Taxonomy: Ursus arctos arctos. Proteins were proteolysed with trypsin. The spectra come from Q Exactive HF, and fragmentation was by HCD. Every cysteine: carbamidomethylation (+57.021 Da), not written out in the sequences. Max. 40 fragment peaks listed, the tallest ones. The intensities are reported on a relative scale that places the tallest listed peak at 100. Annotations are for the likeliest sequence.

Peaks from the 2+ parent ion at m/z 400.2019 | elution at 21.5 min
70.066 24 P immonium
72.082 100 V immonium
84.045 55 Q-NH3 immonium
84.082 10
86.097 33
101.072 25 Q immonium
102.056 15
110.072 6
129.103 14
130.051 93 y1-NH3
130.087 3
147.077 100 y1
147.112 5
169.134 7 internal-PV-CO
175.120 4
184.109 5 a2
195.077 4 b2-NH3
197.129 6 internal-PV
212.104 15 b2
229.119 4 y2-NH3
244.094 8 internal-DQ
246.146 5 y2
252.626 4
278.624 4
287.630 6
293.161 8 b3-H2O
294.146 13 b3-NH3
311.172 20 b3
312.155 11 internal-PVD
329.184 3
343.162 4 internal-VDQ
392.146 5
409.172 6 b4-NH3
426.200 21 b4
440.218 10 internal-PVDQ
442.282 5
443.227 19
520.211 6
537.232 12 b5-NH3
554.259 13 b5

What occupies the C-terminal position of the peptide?
Glutamine, i.e. Q.

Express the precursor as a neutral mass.
798.389 Da, from (m/z − 1.00728) × 2.

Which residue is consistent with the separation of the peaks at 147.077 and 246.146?
That is a gap of 99.069, so it matches valine (V) (residue mass 99.068).

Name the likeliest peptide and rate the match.
NPVDQVQ (confidence 98%)

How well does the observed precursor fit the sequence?
Referenced to the computed m/z of 400.2009, the error is +2.6 ppm.

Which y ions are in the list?
y1 and y2.

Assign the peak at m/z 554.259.
m/z 554.259: b5, the first 5 residues (NPVDQ), charge 1+.